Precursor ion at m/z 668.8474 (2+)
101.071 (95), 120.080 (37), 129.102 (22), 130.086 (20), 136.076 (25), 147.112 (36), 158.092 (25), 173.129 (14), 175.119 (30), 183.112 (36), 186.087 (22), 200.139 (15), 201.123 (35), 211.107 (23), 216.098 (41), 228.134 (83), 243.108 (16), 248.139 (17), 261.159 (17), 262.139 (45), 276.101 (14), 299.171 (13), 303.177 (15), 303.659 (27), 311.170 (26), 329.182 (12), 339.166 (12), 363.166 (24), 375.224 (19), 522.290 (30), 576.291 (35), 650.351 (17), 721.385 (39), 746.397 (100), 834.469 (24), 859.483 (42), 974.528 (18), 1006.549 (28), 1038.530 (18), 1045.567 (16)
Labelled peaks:
| m/z | ion |
|---|---|
| 101.07 | immonium Q |
| 120.08 | immonium F |
| 129.10 | y1-H2O |
| 130.09 | y1-NH3 |
| 147.11 | y1 |
| 200.14 | a2 |
| 211.11 | b2-NH3 |
| 228.13 | b2 |
| 243.11 | internal-NAG |
| 262.14 | y2 |
| 276.10 | internal-AGM(ox) |
| 299.17 | b3 |
| 339.17 | b4-NH3 |
| 375.22 | y3 |
| 522.29 | y4 |
| 650.35 | y5 |
| 721.39 | y6 |
| 834.47 | y7 |
| 974.53 | y9-CH4SO |
| 1038.53 | y9 |
| 1045.57 | y10-CH4SO |
Best candidate: INAGM(ox)LAQFIDK, firm
Formula: C59H97N15O18S
Cleavages seen: 9 of 11
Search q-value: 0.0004
From protein: Replication protein A 14 kDa subunit (RPA3, P35244)
Protein's organism: Homo sapiens
Precursor neutral mass: 1335.680 Da
Residues the ladder does not order: I1-N2, G4-M5

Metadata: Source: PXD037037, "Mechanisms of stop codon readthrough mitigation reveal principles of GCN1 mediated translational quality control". Species in the dataset: Caenorhabditis elegans and Homo sapiens. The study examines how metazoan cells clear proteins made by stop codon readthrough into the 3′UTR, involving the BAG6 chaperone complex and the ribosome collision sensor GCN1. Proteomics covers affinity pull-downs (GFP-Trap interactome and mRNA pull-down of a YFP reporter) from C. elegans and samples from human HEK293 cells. Protein cleavage by trypsin. Mass spectrometer Q Exactive HF, fragmentation HCD.